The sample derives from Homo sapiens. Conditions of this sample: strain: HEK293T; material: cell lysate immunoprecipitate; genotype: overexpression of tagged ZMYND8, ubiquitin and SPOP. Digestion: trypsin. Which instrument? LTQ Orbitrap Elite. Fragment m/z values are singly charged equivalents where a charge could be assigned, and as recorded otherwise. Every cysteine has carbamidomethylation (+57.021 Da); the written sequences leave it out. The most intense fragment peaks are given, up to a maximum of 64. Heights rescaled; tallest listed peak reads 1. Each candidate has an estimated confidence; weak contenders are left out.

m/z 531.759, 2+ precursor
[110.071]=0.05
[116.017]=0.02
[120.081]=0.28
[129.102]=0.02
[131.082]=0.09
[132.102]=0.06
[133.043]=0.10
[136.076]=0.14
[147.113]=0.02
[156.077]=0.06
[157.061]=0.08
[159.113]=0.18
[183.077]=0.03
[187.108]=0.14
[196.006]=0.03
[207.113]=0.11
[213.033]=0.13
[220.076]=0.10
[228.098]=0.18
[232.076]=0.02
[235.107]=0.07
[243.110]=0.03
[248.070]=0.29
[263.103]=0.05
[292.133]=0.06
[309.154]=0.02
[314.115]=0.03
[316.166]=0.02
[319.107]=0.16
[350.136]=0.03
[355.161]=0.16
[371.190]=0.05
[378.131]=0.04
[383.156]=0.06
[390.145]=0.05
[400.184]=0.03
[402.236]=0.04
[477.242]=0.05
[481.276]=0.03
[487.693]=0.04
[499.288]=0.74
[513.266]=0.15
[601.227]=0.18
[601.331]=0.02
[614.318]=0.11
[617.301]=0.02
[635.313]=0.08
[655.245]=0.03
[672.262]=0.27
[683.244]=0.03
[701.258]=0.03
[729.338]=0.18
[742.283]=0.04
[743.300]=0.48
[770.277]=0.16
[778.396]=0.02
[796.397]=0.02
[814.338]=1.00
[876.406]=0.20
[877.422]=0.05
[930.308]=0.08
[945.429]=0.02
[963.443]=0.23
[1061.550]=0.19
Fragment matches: 147.11 y1, 402.24 y4, 499.29 y5, 614.32 y6, 729.34 y7, 876.41 y8, 963.44 y9, 187.11 b2, 129.10 y1-H2O, 481.28 y5-H2O, 945.43 y9-H2O, 316.17 b3-H2O, 159.11 a2, 350.14 int(SFD), 378.13 int(FDD), 120.08 immonium F
What it could be:
1) VSFDDPPSAK - 99%
Mods: none
Molecular formula: C47H71N11O17
Bond coverage: 7 of 9
Observed mass: 1061.503 Da
Specificity: one end was not made by the enzyme
Order not shown by the fragments: P7-A9